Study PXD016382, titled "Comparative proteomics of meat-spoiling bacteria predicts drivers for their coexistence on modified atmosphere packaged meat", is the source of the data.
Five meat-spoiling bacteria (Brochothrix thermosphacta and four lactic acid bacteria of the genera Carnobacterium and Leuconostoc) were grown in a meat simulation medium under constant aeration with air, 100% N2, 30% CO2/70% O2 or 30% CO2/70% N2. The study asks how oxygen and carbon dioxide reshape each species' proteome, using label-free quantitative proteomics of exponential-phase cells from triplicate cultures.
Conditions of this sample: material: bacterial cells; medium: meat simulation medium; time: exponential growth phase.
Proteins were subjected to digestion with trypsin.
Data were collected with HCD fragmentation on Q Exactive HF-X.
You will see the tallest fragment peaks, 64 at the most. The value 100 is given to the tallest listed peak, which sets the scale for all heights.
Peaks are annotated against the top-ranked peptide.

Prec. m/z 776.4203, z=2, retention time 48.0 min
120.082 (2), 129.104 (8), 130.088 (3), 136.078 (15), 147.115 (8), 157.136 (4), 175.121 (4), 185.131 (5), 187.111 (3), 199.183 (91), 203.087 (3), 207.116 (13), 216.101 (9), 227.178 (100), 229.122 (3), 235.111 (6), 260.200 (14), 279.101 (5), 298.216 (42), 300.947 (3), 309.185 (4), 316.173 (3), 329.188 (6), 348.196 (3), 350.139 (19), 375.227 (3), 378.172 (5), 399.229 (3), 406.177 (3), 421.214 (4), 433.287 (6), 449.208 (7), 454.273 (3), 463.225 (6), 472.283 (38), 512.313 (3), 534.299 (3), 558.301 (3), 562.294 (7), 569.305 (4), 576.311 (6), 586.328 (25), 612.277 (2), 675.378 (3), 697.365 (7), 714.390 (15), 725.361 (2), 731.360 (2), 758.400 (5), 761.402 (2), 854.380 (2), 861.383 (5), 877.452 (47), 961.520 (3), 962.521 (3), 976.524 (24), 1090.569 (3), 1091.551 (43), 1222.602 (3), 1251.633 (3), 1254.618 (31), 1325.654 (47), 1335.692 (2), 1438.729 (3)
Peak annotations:
y1 +K 147.12
y2 +L 260.20
y3 +D 375.23
y4 +P 472.28
y5 +N 586.33
y6 +Q 714.39
y7 +Y 877.45
y8 +V 976.52
y9 +D 1091.55
y10 +Y 1254.62
y11 +A 1325.65
y12 +L 1438.73
b2 +IL 227.18
b3 +A 298.22
b5 +YD 576.31
b6 +V 675.38
y1-18 129.10
y1-17 130.09
y4-18 454.27
y5-17 569.31
y6-17 697.37
b5-18 558.30
a2 199.18
internal-LA-28 157.14
internal-LA 185.13
internal-AY-28 207.12
internal-DL 229.12
internal-AY 235.11
internal-YD 279.10
internal-LAY 348.20
internal-AYD 350.14
internal-YDV 378.17
internal-YQN 406.18
internal-AYDV 449.21
internal-LAYD 463.23
immonium Y 136.08
Candidate: ILAYDVYQNPDLK
Confidence: very strong
Elemental formula: C72H110N16O22; Calculated mass: 1550.7981 Da; Cleavages seen: 12 of 12